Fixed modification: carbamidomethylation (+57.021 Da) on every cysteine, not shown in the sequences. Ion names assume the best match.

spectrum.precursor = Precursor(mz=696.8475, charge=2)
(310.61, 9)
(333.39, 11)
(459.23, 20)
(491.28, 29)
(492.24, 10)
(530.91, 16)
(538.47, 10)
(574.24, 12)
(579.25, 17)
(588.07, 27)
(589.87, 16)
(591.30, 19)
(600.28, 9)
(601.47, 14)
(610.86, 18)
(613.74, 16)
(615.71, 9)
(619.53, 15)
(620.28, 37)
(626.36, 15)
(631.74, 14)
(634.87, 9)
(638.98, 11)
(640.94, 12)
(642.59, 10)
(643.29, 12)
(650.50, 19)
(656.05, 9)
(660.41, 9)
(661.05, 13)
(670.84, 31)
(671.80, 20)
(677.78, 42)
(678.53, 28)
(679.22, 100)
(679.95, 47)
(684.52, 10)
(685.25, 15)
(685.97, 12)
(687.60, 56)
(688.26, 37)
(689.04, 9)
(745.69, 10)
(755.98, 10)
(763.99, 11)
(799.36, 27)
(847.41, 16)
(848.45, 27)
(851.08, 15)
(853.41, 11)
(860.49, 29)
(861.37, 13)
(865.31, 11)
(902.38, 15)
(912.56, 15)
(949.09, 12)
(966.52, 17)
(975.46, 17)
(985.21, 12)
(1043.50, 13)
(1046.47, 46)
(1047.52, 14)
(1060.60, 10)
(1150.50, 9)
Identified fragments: 687.60 (parent-H2O(2+)); 1046.47 (y10); 620.28 (y6); 491.28 (y5); 588.07 (y11(2+)); 975.46 (y9); 847.41 (y8); 902.38 (b8); 1047.52 (y10 iso1); 1043.50 (b10-NH3); 643.29 (b6-NH3); 492.24 (y5 iso1); 1060.60 (b10); 660.41 (b6); 310.61 (y6(2+))
Top candidate: AFQAQNLESASAR, high, 99%
Chemical formula: C58H93N19O21 | Monoisotopic mass: 1391.6793 Da | Error: +0.8 ppm | Explained intensity: 26% | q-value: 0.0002 | Organism: Ceratopteris richardii | Precursor neutral mass: 1391.680 Da | Residues the ladder does not order: A1-F2, S9-A10, S11-R13

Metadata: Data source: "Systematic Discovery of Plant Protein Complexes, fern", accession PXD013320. The biological source of the sample is Ceratopteris richardii. Frozen fronds powdered, extracted in Tris/NaCl/NP40 buffer, fractionated by SEC (BioSep SEC-s4000), SP3 bead digestion with trypsin, C18 desalting, Orbitrap Fusion data-dependent CID, 75 min gradient. The sample: run type: fraction series; material: frond extract; extract: native extract, size exclusion chromatography. The protein sample was treated with trypsin for digestion. Measurements were performed with Orbitrap Fusion as the instrument. Fragment m/z values are accurate only to about 0.5.